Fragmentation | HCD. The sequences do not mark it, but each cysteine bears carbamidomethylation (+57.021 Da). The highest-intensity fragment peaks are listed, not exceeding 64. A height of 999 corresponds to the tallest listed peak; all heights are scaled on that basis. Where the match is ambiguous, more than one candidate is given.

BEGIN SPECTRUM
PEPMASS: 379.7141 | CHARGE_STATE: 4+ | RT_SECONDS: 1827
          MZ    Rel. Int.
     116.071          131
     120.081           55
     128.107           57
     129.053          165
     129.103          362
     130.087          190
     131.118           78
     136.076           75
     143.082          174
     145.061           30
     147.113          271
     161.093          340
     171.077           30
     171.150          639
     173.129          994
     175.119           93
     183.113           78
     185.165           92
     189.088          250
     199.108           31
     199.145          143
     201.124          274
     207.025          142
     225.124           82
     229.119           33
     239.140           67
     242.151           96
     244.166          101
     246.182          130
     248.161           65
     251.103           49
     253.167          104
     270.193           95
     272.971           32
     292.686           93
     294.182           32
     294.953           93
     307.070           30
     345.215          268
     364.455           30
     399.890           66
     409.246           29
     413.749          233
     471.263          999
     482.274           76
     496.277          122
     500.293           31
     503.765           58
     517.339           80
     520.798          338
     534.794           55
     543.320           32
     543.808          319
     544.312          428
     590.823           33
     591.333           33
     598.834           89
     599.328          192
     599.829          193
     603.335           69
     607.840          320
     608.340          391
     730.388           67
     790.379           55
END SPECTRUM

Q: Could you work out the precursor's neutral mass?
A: (m/z − 1.00728) × 4 = 1514.827 Da.

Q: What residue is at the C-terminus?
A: K = lysine.

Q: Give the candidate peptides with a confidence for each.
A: TSIQSLRPHSYVK
Reliability: very strong

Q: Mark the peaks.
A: y1 at 147.113, y2 at 246.182, y3 at 409.246, y4 at 496.277, y6 at 730.388, y8^2 at 500.293, y9^2 at 543.808, y10^2 at 607.840, b2 at 189.088, y1-H2O at 129.103, y1-NH3 at 130.087, y10-H2O^2 at 598.834, y10-NH3^2 at 599.328, b2-H2O at 171.077, a2 at 161.093, immonium Y at 136.076, y9^2 M+1 at 544.312, y10-NH3^2 M+1 at 599.829, y10^2 M+1 at 608.340

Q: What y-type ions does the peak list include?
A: y1, y2, y3, y4, y6, y8, y9 and y10.

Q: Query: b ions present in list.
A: b2.

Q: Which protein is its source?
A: 1-acylglycerol-3-phosphate O-acyltransferase ABHD5 (ABHD5, Q8WTS1), residues 306 to 318.